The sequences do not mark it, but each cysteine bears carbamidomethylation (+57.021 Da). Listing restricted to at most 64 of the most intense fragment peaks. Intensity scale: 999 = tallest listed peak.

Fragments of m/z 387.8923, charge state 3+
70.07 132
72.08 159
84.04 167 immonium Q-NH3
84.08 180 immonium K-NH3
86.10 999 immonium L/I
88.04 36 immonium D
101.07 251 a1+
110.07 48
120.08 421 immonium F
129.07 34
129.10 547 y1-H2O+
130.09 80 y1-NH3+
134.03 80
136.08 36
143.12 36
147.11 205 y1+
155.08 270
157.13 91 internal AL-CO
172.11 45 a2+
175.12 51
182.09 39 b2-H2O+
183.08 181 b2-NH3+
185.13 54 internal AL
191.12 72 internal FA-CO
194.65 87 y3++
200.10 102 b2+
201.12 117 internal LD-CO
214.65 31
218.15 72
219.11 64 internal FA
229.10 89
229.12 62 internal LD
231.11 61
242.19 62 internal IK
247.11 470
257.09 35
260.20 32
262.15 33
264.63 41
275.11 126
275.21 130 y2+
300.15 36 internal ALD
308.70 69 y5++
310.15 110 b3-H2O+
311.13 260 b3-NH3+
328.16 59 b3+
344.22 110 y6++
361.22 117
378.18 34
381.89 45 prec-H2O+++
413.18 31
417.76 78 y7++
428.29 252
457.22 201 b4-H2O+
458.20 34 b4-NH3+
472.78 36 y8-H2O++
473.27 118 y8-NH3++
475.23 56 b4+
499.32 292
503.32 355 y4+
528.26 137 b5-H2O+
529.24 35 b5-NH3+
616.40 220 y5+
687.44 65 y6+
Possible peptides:
#1 QAQFALDIKK | 99%
Calculated monoisotopic mass: 1160.6554 Da
Precursor error: -0.2 ppm
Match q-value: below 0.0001
Species: Cryptococcus neoformans
Order not fixed by the main ion series: Q1-A2

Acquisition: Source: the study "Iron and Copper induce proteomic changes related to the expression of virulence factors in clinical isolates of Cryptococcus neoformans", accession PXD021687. Organism of origin: Cryptococcus neoformans VNI. The protein sample was treated with trypsin for digestion. Instrument of acquisition: Q Exactive HF.